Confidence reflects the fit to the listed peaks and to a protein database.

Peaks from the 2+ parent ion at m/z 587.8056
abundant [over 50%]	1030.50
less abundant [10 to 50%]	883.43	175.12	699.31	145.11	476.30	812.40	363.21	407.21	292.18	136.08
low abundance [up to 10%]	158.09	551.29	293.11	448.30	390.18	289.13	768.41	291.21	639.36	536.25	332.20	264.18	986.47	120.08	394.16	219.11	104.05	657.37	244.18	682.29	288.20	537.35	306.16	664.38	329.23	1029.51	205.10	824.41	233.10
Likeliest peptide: (itraq4)-FAIYETMR, 99%
Modifications: an iTRAQ 4-plex tag on the N-terminus | Molecular formula: C51[13C]3H83N12[15N]O14S | Precursor error: -0.7 ppm | Intensity explained: 66% | Backbone bonds with an ion: 7 of 7 | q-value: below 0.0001 | Precursor neutral mass: 1173.597 Da | Residues the ladder does not order: none
Assignments:
M immonium: 104.05
F immonium: 120.08
Y immonium: 136.08
tag ion: 145.11
y1-NH3: 158.09
y1: 175.12
int. TM-CO: 205.10
int. TM: 233.10
a1: 264.18
y2-NH3: 289.13
b1: 292.18
int. YE: 293.11
y2: 306.16
b2: 363.21
y3-NH3: 390.18
int. YET: 394.16
y3: 407.21
a3: 448.30
b3: 476.30
y4: 536.25
b4: 639.36
y5-NH3: 682.29
y5: 699.31
b5: 768.41
y6: 812.40
y7: 883.43

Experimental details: The sample was taken from Mus musculus. Recorded for this sample: material: sperm; itraq mix: Cmtm4 knockout and wild type. The peptides result from digestion with trypsin. Instrument = Q Exactive.